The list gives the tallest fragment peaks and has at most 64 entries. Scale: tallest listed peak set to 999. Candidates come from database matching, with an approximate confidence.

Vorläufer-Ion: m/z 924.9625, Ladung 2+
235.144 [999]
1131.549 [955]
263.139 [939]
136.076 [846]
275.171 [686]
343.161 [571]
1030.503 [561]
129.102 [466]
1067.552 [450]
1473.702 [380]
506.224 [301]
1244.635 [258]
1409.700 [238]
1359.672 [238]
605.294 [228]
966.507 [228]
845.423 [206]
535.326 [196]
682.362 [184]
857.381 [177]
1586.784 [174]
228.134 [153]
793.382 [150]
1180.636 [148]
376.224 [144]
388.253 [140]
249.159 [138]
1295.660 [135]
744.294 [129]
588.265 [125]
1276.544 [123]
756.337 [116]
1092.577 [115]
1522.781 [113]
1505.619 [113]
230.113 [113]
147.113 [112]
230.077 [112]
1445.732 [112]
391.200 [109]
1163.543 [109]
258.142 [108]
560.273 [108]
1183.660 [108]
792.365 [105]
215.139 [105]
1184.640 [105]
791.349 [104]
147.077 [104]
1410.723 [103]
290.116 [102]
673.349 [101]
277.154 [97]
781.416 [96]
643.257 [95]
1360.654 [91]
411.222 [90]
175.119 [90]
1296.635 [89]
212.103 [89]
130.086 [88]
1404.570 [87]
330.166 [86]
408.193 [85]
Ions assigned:
| m/z | ion |
|---|---|
| 147.077 | y1 +Q |
| 275.171 | y2 +K |
| 388.253 | y3 +I |
| 535.326 | y4 +F |
| 682.362 | y5 +M(+15.99) |
| 845.423 | y6 +Y |
| 1030.503 | y8 +GQ |
| 1131.549 | y9 +T |
| 1244.635 | y10 +I |
| 1359.672 | y11 +D |
| 1473.702 | y12 +N |
| 1586.784 | y13 +L |
| 263.139 | b2 +VY |
| 376.224 | b3 +L |
| 605.294 | b5 +ND |
| 258.142 | y2-17 |
| 966.507 | y8-64 |
| 1067.552 | y9-64 |
| 1180.636 | y10-64 |
| 1295.660 | y11-64 |
| 1409.700 | y12-64 |
| 1522.781 | y13-64 |
| 588.265 | b5-17 |
| 235.144 | a2 |
| 215.139 | internal-IT |
| 228.134 | internal-LN |
| 230.077 | internal-ND |
| 249.159 | internal-YL-28 |
| 277.154 | internal-YL |
| 330.166 | internal-DIT |
| 343.161 | internal-LND |
| 391.200 | internal-YLN |
| 408.193 | internal-M(+15.99)FI |
| 506.224 | internal-YLND |
| 136.076 | imm(Y) |
Assignment: VYLNDITGQYM(+15.99)FIKQ [secure]
Error: -1.3 ppm; Matched intensity: 75%; Cleavages seen: 12 of 14; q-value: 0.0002; Neutral mass: 1847.910 Da

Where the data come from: The sample derives from Segatella baroniae B14. Sample conditions: strain: B14; material: cells; medium: M2-B. Digested with trypsin. Spectra were recorded on Q Exactive HF using HCD fragmentation.